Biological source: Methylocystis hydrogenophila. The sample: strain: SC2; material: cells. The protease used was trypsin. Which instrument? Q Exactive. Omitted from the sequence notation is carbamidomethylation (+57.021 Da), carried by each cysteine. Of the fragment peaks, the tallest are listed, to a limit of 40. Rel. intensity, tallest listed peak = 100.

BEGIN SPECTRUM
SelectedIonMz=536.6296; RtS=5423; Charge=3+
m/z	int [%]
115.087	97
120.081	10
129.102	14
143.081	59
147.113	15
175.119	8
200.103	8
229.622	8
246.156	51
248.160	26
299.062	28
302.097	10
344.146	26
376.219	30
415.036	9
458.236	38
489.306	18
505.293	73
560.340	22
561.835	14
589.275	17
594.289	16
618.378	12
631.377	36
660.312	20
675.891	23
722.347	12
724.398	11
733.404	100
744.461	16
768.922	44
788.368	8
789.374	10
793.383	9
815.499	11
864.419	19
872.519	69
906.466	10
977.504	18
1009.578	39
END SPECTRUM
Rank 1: AADDLLHGAIAALGATK - 99%
Modified residues: none
Molecular formula: C70H118N20O23
Error: -0.6 ppm
Intensity explained: 76%
Bond coverage: 15 of 16
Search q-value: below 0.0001
Order not fixed by the main ion series: G14-A15
Annotation: 115.087 [a2]; 129.102 [y1-H2O]; 143.081 [b2]; 147.113 [y1]; 248.160 [y2]; 302.097 [int(ADD)]; 344.146 [int(DDL)]; 376.219 [y4]; 489.306 [y5]; 505.293 [y11++]; 560.340 [y6]; 561.835 [y12++]; 618.378 [y13++]; 631.377 [y7]; 675.891 [y14++]; 724.398 [y15-H2O++]; 733.404 [y15++]; 744.461 [y8]; 768.922 [y16++]; 793.383 [b8]; 815.499 [y9]; 864.419 [b9]; 872.519 [y10]; 977.504 [b10]; 1009.578 [y11]